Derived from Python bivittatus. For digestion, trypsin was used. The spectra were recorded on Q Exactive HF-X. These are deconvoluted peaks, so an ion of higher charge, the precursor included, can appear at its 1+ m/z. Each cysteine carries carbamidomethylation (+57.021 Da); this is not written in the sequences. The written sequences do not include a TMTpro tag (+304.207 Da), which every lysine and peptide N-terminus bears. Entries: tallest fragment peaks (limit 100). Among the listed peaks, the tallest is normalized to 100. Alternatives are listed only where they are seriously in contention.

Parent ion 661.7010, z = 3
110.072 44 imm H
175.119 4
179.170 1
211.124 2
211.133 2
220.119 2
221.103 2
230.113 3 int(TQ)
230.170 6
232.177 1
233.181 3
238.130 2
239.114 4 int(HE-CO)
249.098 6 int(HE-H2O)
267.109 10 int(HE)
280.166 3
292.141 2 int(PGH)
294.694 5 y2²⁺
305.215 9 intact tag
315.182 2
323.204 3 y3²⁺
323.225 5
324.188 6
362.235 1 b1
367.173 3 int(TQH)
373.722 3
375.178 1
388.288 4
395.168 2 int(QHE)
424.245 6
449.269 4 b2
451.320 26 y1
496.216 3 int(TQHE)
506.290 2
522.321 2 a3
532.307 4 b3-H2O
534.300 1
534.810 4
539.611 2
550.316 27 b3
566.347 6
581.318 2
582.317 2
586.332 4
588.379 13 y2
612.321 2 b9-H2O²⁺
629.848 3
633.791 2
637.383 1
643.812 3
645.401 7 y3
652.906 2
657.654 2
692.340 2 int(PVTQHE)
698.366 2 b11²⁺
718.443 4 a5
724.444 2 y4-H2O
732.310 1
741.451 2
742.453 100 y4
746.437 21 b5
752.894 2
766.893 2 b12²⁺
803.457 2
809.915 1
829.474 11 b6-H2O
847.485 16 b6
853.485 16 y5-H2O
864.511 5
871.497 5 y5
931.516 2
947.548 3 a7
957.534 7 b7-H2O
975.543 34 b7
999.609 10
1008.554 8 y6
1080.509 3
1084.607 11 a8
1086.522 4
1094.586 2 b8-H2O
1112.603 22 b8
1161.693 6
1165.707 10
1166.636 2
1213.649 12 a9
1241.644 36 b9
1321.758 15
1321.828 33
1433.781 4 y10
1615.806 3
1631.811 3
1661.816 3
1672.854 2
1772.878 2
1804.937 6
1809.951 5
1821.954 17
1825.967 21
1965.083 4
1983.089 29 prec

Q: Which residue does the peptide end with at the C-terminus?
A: Lysine, symbol K.

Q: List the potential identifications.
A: GSTPVTQHEPGHK
P(correct): 99%

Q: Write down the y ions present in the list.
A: y1, y2, y3, y4, y5, y6 and y10.

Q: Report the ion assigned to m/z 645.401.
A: m/z 645.401 is identified as y3, representing the last 3 residues (GHK), charge 1+.

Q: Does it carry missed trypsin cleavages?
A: Missed cleavages: none.